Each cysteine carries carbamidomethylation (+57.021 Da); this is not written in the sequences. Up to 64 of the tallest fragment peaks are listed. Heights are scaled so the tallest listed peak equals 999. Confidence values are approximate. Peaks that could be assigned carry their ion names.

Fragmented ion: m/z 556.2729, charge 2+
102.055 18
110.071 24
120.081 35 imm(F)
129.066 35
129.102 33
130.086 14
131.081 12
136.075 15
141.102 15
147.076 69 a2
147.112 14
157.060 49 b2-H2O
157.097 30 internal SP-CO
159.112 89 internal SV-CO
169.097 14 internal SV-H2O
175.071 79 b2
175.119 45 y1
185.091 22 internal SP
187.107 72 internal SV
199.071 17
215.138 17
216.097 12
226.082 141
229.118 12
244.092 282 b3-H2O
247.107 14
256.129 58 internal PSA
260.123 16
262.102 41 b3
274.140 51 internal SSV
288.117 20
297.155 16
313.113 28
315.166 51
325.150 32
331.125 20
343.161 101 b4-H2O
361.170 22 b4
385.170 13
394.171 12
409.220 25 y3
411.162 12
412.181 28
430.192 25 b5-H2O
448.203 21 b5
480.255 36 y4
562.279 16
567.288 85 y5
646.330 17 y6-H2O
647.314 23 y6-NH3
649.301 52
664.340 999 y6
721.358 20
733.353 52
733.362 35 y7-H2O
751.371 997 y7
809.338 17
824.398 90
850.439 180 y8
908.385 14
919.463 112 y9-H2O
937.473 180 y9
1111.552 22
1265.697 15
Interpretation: SSSVSPSASFR
Posterior probability: 0.99
PTMs: none; Explained intensity: 80%; Bond coverage: 8 of 10; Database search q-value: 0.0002; Order not shown by the fragments: S9-F10

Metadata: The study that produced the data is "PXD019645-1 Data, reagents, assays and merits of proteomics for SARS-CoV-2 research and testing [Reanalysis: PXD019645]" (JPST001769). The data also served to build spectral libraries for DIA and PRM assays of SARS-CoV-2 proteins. Proteolytic enzyme: trypsin. MS/MS acquired on Orbitrap Fusion Lumos.